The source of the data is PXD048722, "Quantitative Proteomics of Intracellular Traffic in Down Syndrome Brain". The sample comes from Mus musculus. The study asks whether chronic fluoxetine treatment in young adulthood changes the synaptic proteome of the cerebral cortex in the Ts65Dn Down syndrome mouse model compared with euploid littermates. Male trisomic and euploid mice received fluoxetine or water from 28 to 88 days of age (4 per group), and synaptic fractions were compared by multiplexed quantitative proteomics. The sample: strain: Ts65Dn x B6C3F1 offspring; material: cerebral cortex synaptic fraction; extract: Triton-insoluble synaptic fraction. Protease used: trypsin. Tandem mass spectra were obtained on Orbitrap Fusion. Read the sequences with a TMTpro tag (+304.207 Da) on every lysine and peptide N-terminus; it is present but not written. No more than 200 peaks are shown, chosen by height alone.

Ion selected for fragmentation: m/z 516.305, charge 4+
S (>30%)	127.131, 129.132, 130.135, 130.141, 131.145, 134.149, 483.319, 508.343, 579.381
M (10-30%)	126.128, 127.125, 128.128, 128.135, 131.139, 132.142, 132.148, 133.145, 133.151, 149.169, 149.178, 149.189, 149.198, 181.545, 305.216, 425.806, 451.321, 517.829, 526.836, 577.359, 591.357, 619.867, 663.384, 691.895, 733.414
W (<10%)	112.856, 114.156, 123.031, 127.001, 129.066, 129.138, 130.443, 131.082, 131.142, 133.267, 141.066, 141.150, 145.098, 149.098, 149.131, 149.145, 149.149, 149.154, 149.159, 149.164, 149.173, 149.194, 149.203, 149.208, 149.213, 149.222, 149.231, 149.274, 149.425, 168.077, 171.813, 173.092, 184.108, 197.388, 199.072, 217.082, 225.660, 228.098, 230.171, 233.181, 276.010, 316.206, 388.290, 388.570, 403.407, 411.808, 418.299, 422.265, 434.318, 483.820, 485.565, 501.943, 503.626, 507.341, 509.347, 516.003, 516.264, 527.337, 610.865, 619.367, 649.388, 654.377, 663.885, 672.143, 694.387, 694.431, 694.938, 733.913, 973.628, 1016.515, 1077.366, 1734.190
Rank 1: LKDSEGSGTAGK
Conf.: very strong, 99%
Other contenders: none
Molecular formula: C70[13C]21H155N17[15N]6O29
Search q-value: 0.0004
Protein's organism: Mus musculus
Residues the ladder does not order: none
Fragment annotation: y1 451.321, y2 508.343, y3 579.381, b1 418.299, b2^2+ 425.806, b3^2+ 483.319, b4^2+ 526.836, b5^2+ 591.357, b6^2+ 619.867, b7^2+ 663.384, b8^2+ 691.895, b6-H2O^2+ 610.865, b7-H2O^2+ 654.377, b9-H2O^2+ 733.414, int. AG 129.066, int. TA-CO 145.098, int. TA 173.092, int. SE-H2O 199.072, int. SE 217.082, tag ion 305.216, reporter 126.128, reporter 127.125, reporter 127.131, reporter 128.128, reporter 128.135, reporter 129.132, reporter 129.138, reporter 130.135, reporter 130.141, reporter 131.139, reporter 131.142, reporter 131.145, reporter 132.142, reporter 132.148, reporter 133.145, reporter 133.151, reporter 134.149, b3^2+ isotope 483.820, y2 isotope 509.347, b4^2+ isotope 527.337, b7^2+ isotope 663.885, b9-H2O^2+ isotope 733.913